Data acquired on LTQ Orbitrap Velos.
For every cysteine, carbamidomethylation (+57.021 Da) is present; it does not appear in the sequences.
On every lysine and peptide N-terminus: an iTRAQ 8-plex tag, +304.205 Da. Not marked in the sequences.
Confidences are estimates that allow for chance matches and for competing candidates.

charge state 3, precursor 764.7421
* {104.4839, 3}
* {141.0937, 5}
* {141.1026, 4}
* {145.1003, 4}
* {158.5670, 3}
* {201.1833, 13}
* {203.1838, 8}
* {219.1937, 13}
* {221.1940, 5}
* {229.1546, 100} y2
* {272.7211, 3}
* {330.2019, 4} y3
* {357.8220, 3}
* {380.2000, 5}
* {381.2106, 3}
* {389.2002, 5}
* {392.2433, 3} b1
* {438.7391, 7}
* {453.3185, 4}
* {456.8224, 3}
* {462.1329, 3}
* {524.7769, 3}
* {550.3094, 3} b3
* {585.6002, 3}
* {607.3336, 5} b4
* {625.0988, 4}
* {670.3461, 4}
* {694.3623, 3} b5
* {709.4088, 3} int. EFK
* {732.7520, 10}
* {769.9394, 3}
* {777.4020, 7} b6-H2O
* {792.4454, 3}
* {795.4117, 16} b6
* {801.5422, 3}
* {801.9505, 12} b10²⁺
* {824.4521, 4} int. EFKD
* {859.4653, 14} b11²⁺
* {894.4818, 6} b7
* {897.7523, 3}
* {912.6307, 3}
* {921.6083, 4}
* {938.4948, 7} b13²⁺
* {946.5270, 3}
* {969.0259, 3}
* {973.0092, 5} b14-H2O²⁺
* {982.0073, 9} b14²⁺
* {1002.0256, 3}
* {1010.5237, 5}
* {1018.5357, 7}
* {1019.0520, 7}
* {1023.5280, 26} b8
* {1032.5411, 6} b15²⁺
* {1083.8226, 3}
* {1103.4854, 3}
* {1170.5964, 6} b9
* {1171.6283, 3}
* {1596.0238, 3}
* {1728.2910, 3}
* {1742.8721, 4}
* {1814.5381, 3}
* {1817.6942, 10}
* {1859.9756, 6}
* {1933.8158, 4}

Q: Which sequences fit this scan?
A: SASGSTVEFKDTGSTPI (confidence 99%)

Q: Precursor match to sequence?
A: Error -2.7 ppm vs. calculated m/z 764.7442.

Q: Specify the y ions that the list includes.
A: y2 and y3.